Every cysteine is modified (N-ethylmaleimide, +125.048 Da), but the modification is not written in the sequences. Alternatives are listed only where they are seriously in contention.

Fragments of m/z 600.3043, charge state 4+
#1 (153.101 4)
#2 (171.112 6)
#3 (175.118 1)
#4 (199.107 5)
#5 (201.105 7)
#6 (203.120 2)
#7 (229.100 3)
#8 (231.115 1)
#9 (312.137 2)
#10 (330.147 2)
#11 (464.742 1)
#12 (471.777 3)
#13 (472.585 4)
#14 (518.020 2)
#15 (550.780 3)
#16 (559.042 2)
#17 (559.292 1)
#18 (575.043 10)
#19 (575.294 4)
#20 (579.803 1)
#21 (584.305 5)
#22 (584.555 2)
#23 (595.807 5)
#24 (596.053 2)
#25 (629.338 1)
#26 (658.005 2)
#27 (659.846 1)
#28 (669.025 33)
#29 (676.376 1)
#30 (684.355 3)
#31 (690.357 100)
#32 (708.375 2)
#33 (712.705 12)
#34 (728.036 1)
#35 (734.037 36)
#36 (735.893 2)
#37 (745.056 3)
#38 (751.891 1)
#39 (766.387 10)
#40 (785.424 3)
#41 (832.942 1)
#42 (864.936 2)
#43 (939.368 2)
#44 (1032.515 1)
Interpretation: TPMPSRPESPGAM[+15.9949]TPSINSLRR
Probability correct: 90%
Other contenders: nothing close
Elemental formula: C99H168N32O33S2
Mass error: -0.5 ppm
Matched intensity: 75%
Cleavages seen: 10 of 21
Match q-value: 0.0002
Peak labels:
#1 (153.101 4) <none>
#2 (171.112 6) <a2>
#3 (175.118 1) <y1>
#4 (199.107 5) <b2>
#5 (201.105 7) <internal PM-CO>
#6 (203.120 2) <none>
#7 (229.100 3) <internal PM>
#8 (231.115 1) <none>
#9 (312.137 2) <b3-H2O>
#10 (330.147 2) <b3>
#11 (464.742 1) <none>
#12 (471.777 3) <y8++>
#13 (472.585 4) <y13+++>
#14 (518.020 2) <y19++++>
#15 (550.780 3) <y20++++>
#16 (559.042 2) <none>
#17 (559.292 1) <none>
#18 (575.043 10) <y21++++>
#19 (575.294 4) <y21++++ iso1>
#20 (579.803 1) <none>
#21 (584.305 5) <precursor-CH4SO++++>
#22 (584.555 2) <precursor-CH4SO++++ iso1>
#23 (595.807 5) <precursor-H2O++++>
#24 (596.053 2) <precursor-NH3++++>
#25 (629.338 1) <none>
#26 (658.005 2) <y18+++>
#27 (659.846 1) <y12++>
#28 (669.025 33) <none>
#29 (676.376 1) <y13-CH4SO++>
#30 (684.355 3) <none>
#31 (690.357 100) <y19+++>
#32 (708.375 2) <y13++>
#33 (712.705 12) <none>
#34 (728.036 1) <none>
#35 (734.037 36) <y20+++>
#36 (735.893 2) <none>
#37 (745.056 3) <none>
#38 (751.891 1) <y14++>
#39 (766.387 10) <y21+++>
#40 (785.424 3) <none>
#41 (832.942 1) <y16-CH4SO++>
#42 (864.936 2) <y16++>
#43 (939.368 2) <none>
#44 (1032.515 1) <none>

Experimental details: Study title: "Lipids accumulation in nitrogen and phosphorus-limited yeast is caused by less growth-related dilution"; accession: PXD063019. The study covers Yarrowia lipolytica and Rhodotorula toruloides. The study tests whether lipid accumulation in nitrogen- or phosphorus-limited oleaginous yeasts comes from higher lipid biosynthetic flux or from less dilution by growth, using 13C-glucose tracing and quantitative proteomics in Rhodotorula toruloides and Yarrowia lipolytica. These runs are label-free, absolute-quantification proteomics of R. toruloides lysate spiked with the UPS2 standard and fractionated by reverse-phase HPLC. Peptides were generated by digestion with trypsin. The fragments were produced by HCD.